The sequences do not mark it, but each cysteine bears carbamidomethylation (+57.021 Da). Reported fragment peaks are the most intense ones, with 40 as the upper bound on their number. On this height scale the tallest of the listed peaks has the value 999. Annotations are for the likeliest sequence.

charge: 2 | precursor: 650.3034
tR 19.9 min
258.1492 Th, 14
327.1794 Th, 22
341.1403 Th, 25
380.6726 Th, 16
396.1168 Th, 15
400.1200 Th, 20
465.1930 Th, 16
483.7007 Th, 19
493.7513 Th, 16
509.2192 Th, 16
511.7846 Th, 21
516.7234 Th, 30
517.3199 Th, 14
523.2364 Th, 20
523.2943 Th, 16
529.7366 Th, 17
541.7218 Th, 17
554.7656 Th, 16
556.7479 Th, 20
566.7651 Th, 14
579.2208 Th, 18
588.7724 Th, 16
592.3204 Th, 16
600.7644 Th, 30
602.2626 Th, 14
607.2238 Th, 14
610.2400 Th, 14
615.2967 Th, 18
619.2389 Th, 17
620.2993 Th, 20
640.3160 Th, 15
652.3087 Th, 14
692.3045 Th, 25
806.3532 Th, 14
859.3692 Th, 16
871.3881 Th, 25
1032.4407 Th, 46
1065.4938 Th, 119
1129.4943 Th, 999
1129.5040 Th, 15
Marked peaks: 516.7234: y9++; 600.7644: y11++; 692.3045: y6; 806.3532: y7; 871.3881: y8-CH4SO; 1032.4407: y9; 1065.4938: y10-CH4SO; 1129.4943: y10
Interpretation: VAPPENPM(+15.99)SADR [90%]
PTMs: oxidation on M8
Chemical formula: C53H86N16O20S
Calculated mass: 1298.5925 Da
Mass error: -0.2 ppm
Intensity explained: 70%
Protein: DNA-binding response regulator (BruAb1_0134, Q57FN7)
Position in protein: 135-146
Species: Brucella abortus
Precursor neutral mass: 1298.592 Da
Stretches of unproven order: P4-E5, P7-R12

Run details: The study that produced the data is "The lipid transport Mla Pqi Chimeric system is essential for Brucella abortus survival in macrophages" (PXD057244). The analysed material came from Brucella abortus. Sample details: material: cell lysate; extract: Strep-tag affinity pull-down of MpcA (MagStrep XT beads). The proteins were cleaved with trypsin. The experiment used timsTOF Pro as its mass spectrometer.